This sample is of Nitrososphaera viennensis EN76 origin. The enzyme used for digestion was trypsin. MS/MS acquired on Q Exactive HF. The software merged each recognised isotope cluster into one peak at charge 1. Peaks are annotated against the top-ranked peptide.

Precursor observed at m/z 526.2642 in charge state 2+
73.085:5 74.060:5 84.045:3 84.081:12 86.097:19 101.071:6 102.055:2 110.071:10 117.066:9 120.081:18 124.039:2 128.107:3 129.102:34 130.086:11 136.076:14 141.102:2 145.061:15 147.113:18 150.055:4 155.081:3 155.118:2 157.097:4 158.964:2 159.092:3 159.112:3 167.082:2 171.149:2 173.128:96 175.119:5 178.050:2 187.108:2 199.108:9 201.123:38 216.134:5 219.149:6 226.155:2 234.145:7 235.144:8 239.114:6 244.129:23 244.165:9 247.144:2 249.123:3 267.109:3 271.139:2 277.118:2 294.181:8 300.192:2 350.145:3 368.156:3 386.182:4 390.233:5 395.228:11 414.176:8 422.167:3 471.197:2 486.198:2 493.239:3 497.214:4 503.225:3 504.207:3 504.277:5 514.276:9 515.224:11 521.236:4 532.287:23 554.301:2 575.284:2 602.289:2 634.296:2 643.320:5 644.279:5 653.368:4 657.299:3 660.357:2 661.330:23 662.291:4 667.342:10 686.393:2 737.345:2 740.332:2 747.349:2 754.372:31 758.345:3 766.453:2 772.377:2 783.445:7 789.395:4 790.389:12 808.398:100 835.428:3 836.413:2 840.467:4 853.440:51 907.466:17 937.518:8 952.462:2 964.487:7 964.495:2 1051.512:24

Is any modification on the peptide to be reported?
No, none to report.

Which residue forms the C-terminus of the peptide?
Lysine (K)

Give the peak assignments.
{"147.113": "y1 +K", "294.181": "y2 +F", "395.228": "y3 +T", "532.287": "y4 +H", "661.330": "y5 +E", "808.398": "y6 +F", "907.466": "y7 +V", "964.487": "y8 +G", "145.061": "b2 +SG", "244.129": "b3 +V", "657.299": "b6 +FEH", "758.345": "b7 +T", "129.102": "y1-H2O", "130.086": "y1-NH3", "514.276": "y4-H2O", "643.320": "y5-H2O", "790.389": "y6-H2O", "740.332": "b7-H2O", "117.066": "a2", "216.134": "a3", "1051.512": "prec", "350.145": "internal-EHT-H2O", "368.156": "internal-EHT", "386.182": "internal-HTF", "414.176": "internal-FEH", "515.224": "internal-FEHT", "74.060": "Imm-T", "84.045": "Imm-E-H2O", "84.081": "Imm-K-NH3", "102.055": "Imm-E", "110.071": "Imm-H", "120.081": "Imm-F"}

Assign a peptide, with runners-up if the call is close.
SGVFEHTFK
Reliability: 99%

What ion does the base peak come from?
mz=808.398; ion=y6; description=the last 6 residues (FEHTFK), charge 1+

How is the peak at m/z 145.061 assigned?
The ion b2 accounts for m/z 145.061: the first 2 residues (SG), charge 1+.

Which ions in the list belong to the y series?
y1, y2, y3, y4, y5, y6, y7 and y8.

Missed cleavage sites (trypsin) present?
No missed sites.